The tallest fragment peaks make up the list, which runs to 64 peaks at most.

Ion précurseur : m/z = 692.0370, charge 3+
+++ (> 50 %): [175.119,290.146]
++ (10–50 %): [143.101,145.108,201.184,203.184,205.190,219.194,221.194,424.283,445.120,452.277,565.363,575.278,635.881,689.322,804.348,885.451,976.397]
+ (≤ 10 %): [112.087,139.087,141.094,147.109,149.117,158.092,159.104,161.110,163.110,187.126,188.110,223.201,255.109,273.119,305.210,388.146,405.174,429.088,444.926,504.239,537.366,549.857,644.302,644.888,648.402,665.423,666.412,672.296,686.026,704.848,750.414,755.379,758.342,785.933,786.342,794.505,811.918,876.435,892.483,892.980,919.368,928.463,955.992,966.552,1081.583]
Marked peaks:
112.087 → immonium R-NH3
158.092 → y1-NH3+
175.119 → y1+
273.119 → y2-NH3+
290.146 → y2+
305.210 → cleaved tag
388.146 → y3-NH3+
405.174 → y3+
424.283 → a1+
452.277 → b1+
504.239 → y4+
537.366 → a2+
549.857 → b4++
565.363 → b2+
575.278 → y5+
635.881 → b6++
648.402 → b3-H2O+
666.412 → b3+
672.296 → y6-NH3+
686.026 → prec-H2O+++
689.322 → y6+
704.848 → y10++
750.414 → b8++
755.379 → y11++
785.933 → b9++
786.342 → y7-H2O+
804.348 → y7+
811.918 → y12++
892.980 → b11++
919.368 → y8+
976.397 → y9+
Best hit: (itraq8)-FLTK(itraq8)GDN(deam)NAVDDR
P(correct): 0.98
Modifications: an iTRAQ 8-plex tag on the N-terminus, an iTRAQ 8-plex tag on K4 and deamidation on N7
Share of listed intensity explained: 63%
Bond coverage: 12 of 12
Measured neutral mass: 2073.089 Da
Stretches of unproven order: none

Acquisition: Source organism: Rattus rattus. Recorded for this sample: material: INS-1E insulinoma cells; strain: INS-1E. Proteins were cut into peptides with trypsin. The measurements used LTQ Orbitrap Velos as the mass spectrometer and HCD for fragmentation.